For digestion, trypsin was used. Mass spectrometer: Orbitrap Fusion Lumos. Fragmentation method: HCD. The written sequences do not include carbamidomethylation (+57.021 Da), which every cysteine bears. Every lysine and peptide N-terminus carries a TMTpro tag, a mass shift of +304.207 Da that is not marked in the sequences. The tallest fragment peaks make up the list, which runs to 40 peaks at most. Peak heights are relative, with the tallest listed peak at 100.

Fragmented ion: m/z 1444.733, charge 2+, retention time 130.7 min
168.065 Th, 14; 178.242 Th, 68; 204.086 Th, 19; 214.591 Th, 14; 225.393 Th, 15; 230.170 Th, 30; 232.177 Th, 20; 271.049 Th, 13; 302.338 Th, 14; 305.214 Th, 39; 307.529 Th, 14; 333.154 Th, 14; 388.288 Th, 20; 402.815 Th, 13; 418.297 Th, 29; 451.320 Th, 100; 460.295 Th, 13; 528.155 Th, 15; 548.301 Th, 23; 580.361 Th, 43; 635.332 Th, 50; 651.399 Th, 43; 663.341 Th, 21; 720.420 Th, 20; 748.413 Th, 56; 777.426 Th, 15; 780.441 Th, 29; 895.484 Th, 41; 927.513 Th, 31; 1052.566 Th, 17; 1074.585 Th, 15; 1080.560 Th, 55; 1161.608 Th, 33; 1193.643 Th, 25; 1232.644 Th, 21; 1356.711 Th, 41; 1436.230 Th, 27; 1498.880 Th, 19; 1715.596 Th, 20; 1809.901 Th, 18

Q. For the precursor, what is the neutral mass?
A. 2887.451 Da. Working: subtract the proton mass 1.00728 from the m/z, then multiply by 2.

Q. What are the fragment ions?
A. [(451.320, "y1 +K"), (580.361, "y2 +E"), (651.399, "y3 +A"), (780.441, "y4 +E"), (927.513, "y5 +F"), (1074.585, "y6 +F"), (1161.608, "y7 +S"), (1232.644, "y8 +A"), (548.301, "b3 +GGE"), (635.332, "b4 +S"), (748.413, "b5 +I"), (895.484, "b6 +F"), (1080.560, "b8 +GQ"), (1193.643, "b9 +L"), (1356.711, "b10 +Y"), (720.420, "a5"), (1052.566, "a8"), (1436.230, "precursor-NH3 2+"), (333.154, "FGQ internal"), (305.214, "whole tag")]

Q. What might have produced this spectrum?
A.
#1 GGESIFGQLYGDQASFFEAEK	very high, 99%